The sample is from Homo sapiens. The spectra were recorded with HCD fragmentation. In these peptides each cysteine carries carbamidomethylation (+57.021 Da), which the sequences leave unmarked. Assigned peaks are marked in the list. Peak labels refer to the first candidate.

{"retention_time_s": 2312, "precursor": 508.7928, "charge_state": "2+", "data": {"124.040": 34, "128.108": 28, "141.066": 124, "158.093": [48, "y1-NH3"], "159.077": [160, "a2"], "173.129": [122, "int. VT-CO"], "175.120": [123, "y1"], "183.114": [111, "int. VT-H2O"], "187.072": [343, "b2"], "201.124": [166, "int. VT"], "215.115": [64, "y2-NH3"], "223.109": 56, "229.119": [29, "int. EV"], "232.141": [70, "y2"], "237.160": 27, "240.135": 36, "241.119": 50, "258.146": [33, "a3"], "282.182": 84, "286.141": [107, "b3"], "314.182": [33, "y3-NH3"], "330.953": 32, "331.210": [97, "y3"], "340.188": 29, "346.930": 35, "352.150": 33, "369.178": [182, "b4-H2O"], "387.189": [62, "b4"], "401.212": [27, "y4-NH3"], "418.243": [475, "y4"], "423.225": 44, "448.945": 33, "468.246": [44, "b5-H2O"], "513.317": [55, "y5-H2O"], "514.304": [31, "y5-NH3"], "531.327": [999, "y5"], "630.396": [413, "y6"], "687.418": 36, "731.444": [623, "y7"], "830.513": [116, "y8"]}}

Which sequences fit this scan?
GEVTVLSVGR
P(correct): 99%
Next best: none

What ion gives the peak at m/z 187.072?
Ion: b2. m/z: 187.072. Corresponds to the first 2 residues (GE), charge 1+.

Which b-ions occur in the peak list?
b2, b3 and b4.